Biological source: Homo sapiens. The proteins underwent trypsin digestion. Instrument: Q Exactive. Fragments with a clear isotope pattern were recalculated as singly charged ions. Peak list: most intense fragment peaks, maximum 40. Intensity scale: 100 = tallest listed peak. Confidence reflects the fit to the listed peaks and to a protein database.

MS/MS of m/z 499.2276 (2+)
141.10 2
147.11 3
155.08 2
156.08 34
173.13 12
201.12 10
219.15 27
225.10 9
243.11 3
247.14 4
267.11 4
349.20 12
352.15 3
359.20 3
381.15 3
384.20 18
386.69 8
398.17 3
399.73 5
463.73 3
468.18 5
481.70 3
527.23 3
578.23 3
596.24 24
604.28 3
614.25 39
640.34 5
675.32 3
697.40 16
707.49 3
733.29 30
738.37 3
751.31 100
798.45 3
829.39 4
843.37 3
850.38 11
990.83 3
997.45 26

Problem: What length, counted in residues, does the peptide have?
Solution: Peptide length = 8 residues.

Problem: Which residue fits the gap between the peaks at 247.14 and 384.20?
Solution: A gap of 137.06 fits histidine (H), residue mass 137.06.

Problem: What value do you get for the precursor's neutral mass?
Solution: 996.441 Da, obtained as 2 × (m/z − 1.00728).

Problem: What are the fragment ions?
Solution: 156.08: y1 +H | 398.17: y3 +NQ | 614.25: y5 +SE | 751.31: y6 +H | 850.38: y7 +V | 247.14: b2 +FV | 384.20: b3 +H | 267.11: y2-NH3 | 381.15: y3-NH3 | 596.24: y5-H2O | 733.29: y6-H2O | 219.15: a2 | 997.45: parent | 225.10: internal-HS | 243.11: internal-NQ | 468.18: internal-HSEN

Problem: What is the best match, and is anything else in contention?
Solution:
1) FVHSENQH (99%)

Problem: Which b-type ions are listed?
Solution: b2 and b3.

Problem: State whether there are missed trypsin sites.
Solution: Zero.

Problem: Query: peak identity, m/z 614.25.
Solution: The signal at m/z 614.25 is annotated y5: the last 5 residues (SENQH), charge 1+.

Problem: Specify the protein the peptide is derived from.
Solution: Casein kinase II subunit alpha (CSNK2A1, P68400), residues 284 to 291; the same sequence is also encoded elsewhere (other genes: 1).